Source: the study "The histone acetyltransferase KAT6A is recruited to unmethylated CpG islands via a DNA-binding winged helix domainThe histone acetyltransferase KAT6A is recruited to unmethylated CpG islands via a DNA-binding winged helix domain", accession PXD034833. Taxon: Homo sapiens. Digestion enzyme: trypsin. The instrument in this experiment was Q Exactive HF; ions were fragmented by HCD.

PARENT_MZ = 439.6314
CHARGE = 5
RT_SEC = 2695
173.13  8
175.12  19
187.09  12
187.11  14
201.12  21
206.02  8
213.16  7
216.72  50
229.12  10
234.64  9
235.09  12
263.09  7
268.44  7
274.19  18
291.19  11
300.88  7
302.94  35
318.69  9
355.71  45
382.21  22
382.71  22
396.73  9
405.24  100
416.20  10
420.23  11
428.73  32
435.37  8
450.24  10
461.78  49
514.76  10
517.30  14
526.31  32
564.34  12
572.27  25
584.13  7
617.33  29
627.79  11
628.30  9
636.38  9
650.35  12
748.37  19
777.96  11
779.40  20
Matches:
  KGTYDKAYTDELVELHRR (secure, 99%)
Modified residues: none
Calculated mass: 2193.1178 Da
Error: +1.3 ppm
Intensity explained: 49%
Protein match: Protein ENL (MLLT1, Q03111)
Organism: Homo sapiens
Observed mass: 2193.121 Da
Residues the ladder does not order: K1-Y4, D5-T9, H16-R17
Fragment assignments:
175.12,y1
201.12,int(VE-CO)
213.16,int(LV)
229.12,int(VE)
234.64,y3++
291.19,y4++
355.71,y5++
396.73,y6-NH3++
405.24,y6++
450.24,b4
461.78,y7++
514.76,b9++
517.30,y8-H2O++
526.31,y8++
564.34,y4-NH3
572.27,b10++
627.79,b11-H2O++